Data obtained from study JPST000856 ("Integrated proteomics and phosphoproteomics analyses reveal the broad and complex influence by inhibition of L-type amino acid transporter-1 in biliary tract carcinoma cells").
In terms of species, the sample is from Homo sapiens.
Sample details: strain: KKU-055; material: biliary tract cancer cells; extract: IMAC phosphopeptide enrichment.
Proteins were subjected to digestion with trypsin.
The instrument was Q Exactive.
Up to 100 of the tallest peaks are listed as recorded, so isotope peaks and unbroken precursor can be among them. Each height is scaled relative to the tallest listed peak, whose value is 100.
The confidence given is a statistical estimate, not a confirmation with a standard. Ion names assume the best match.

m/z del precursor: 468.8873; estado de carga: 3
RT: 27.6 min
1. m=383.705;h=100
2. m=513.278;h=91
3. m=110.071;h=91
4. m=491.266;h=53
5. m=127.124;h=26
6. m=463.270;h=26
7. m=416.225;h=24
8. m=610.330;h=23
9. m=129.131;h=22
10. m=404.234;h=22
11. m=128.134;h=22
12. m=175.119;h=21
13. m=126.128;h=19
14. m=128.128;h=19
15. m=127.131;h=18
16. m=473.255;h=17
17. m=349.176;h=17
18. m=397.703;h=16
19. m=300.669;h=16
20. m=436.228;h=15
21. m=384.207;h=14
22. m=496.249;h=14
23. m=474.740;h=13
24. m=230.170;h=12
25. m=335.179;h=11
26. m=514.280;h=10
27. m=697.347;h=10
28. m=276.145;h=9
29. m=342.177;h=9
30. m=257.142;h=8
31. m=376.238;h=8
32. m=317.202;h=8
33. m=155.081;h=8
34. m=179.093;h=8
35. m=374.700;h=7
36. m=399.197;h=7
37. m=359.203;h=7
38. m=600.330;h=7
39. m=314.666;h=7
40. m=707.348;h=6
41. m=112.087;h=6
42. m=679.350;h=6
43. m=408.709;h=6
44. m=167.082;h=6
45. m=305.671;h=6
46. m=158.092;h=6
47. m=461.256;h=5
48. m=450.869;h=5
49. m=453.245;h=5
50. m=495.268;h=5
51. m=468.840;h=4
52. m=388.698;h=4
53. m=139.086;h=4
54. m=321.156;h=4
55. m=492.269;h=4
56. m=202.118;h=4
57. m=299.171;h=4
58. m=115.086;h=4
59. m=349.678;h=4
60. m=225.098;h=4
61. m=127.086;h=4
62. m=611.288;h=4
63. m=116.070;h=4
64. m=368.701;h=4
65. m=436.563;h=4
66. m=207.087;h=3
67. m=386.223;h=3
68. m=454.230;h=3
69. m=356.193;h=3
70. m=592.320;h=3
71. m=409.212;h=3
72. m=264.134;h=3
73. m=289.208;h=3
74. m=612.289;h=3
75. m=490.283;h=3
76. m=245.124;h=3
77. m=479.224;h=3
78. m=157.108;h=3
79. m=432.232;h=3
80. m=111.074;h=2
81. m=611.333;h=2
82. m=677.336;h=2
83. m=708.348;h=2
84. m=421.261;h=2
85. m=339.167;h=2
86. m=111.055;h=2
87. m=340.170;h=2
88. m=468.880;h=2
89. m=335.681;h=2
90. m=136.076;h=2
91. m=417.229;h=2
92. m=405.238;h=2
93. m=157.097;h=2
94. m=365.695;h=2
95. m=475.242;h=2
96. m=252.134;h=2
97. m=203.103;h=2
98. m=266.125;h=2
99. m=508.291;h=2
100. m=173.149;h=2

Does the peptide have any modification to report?
Yes. On the peptide: a TMT 6/10/11-plex tag on the N-terminus and phosphorylation on S5.

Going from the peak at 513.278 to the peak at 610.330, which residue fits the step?
The separation is 97.052, consistent with proline (P) at residue mass 97.053.

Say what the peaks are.
y1 = 175.12; y3 = 359.20; y4 = 416.23; y5 = 513.28; y5(2+) = 257.14; y6 = 610.33; y6(2+) = 305.67; b1 = 317.20; b2 = 404.23; b3 = 491.27; b4(2+) = 314.67; y1-H2O = 157.11; y1-NH3 = 158.09; y2-NH3 = 245.12; y3-NH3 = 342.18; y4-NH3 = 399.20; y5-H2O = 495.27; y5-NH3 = 496.25; y6-H2O = 592.32; y7-H3PO4 = 679.35; y8-H3PO4(2+) = 408.71; b2-H2O = 386.22; b3-H2O = 473.26; b5-H3PO4 = 697.35; b5-H3PO4(2+) = 349.18; b6-H3PO4(2+) = 397.70; b8-H3PO4(2+) = 474.74; a1 = 289.21; a2 = 376.24; a3 = 463.27; parent-H3PO4(3+) = 436.23; PG-CO internal = 127.09; PG internal = 155.08; SH-H2O internal = 207.09; SH internal = 225.10; PPG internal = 252.13; PGPS internal = 339.17; imm(H) = 110.07; imm(R-NH3) = 112.09; whole tag = 230.17; reporter = 126.13; reporter = 127.12; reporter = 127.13; reporter = 128.13; reporter = 128.13; reporter = 129.13; imm(H) M+1 = 111.07; b5-H3PO4(2+) M+1 = 349.68; b2 M+1 = 405.24; y8-H3PO4(2+) M+1 = 409.21; y4 M+1 = 417.23; parent-H3PO4(3+) M+1 = 436.56; b8-H3PO4(2+) M+1 = 475.24; b3 M+1 = 492.27; y5 M+1 = 514.28; y6 M+1 = 611.33

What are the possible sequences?
(+229.16)-SSSHS(+79.97)PPGPSR (very high)